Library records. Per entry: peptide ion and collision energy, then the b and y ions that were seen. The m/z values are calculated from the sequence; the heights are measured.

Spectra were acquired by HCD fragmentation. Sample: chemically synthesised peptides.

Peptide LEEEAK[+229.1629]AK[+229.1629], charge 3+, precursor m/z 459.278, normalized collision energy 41
243.134	649	b2
376.276	799	y1
402.789	470	y3++
438.308	759	y4++
447.313	999	y2
502.829	529	y5++
567.350	929	y6++
631.871	440	y7++

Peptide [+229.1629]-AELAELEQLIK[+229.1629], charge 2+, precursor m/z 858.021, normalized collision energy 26
301.207	200	b1
376.276	999	y1
430.250	333	b2
489.360	400	y2
543.334	266	b3
602.444	200	y3
614.371	333	b4
730.502	400	y4
743.414	400	b5
856.498	333	b6
859.545	333	y5
972.629	266	y6
985.540	333	b7
1101.672	200	y7
1113.599	200	b8
1172.709	200	y8
1226.683	333	b9
1285.793	200	y9
1339.767	466	b10
1414.835	133	y10

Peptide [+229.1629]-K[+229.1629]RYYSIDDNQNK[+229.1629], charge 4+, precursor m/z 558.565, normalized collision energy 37
376.276	881	y1
386.234	59	b5+++
462.271	588	b7+++
490.319	999	y2
500.613	823	b8+++
535.332	59	b4++
538.628	529	b9+++
578.848	118	b5++
581.314	176	b10+++
618.377	118	y3
635.390	118	b6++
692.903	470	b7++
750.417	940	b8++
807.438	411	b9++

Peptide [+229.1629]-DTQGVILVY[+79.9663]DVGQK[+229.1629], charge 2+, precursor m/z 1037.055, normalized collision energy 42
345.197	629	b1
376.276	779	y1
446.245	340	b2
504.334	150	y2
561.356	460	y3
574.303	400	b3
631.325	889	b4
660.424	420	y4
730.393	999	b5
775.451	140	y5
843.477	529	b6
956.561	350	b7
1018.481	50	y6
1055.630	130	b8
1117.549	40	y7
1230.633	50	y8